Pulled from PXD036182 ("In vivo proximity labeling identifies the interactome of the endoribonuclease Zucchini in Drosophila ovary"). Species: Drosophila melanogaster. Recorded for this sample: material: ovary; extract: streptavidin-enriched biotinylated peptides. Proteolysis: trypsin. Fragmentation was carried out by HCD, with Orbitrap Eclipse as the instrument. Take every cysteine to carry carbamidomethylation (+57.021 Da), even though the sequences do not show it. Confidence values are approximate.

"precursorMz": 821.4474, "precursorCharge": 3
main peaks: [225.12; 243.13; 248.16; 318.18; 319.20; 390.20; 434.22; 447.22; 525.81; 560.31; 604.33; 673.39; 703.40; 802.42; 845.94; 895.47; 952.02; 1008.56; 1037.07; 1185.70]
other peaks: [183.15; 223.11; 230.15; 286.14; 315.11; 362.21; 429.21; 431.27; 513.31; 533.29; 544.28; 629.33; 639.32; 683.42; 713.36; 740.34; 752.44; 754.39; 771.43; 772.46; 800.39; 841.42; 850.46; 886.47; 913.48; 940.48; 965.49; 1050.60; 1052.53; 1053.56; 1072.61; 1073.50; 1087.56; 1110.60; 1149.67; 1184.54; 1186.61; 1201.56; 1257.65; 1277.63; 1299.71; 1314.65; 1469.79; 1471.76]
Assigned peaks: 447.22 = b4; 895.47 = y17²⁺; 952.02 = y18²⁺; 560.31 = b5; 802.42 = y15²⁺; 845.94 = y16²⁺; 390.20 = b3; 1037.07 = y20²⁺; 225.12 = b2-H2O; 604.33 = y6; 673.39 = b6; 243.13 = b2; 319.20 = y3; 434.22 = y4; 248.16 = y2; 318.18 = internal LFG; 1008.56 = y19²⁺; 703.40 = y7; 1185.70 = b11; 1277.63 = y12; 850.46 = y8; 1072.61 = b10; 533.29 = y5; 886.47 = y17-H2O²⁺; 1110.60 = y21²⁺; 362.21 = a3; 1052.53 = y10; 965.49 = y9; 639.32 = y12²⁺; 429.21 = b4-H2O; 431.27 = internal LFGL; 772.46 = b7; 286.14 = internal AVD; 230.15 = y2-H2O
Best hit: [+42.0106]-SLFGLIVSGRLPQSDFVAVDATK
Conf.: confident
Runners-up: none
Chemical formula: C112H180N28O34 | Precursor error: -0.5 ppm | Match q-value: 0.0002 | Taxon: Drosophila melanogaster | Observed mass: 2461.320 Da | Order not shown by the fragments: S1-L2, G9-R10, P12-Q13, T22-K23
Probable second peptide in the scan: LRPNLGTLNAVLQCISTFGNFK (3+, m/z 821.78): 713.36 = y6; 752.44 = b7; 800.39 = y7; 913.48 = y8; 1050.60 = b10; 1073.50 = y9; 1149.67 = b11; 1201.56 = y10; 1314.65 = y11